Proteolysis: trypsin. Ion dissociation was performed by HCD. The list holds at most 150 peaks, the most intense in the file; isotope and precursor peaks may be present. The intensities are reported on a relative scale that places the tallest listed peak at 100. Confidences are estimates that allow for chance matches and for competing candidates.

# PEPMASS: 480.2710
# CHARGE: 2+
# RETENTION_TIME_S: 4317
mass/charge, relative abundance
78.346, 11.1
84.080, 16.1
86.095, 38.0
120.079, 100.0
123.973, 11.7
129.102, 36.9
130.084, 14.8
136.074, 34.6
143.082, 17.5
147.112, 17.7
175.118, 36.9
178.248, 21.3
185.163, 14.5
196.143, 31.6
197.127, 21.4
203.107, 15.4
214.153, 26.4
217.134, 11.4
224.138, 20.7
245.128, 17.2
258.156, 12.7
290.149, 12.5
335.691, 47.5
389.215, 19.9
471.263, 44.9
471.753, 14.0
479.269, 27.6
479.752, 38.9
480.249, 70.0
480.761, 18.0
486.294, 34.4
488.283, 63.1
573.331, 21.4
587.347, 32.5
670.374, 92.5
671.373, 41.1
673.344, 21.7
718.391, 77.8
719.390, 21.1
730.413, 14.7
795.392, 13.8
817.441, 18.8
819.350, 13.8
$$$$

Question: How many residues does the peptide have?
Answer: Length: 8 residues.

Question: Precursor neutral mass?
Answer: It comes to 958.527 Da, via (m/z − 1.00728) × 2.

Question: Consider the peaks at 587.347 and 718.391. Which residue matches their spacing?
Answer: That is a gap of 131.044, so it matches methionine (M) (residue mass 131.040).

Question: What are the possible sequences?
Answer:
#1 QIMVVVDR (prob. 0.99)

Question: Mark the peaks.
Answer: [(175.118, "y1"), (290.149, "y2"), (389.215, "y3"), (488.283, "y4"), (587.347, "y5"), (718.391, "y6"), (224.138, "b2-18"), (214.153, "a2"), (471.263, "prec-18^2"), (471.753, "prec-17^2"), (86.095, "Imm-L/I"), (719.390, "y6+i")]

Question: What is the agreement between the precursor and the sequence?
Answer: +0.5 ppm, based on a calculated m/z of 480.2708.

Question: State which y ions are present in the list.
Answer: y1, y2, y3, y4, y5 and y6.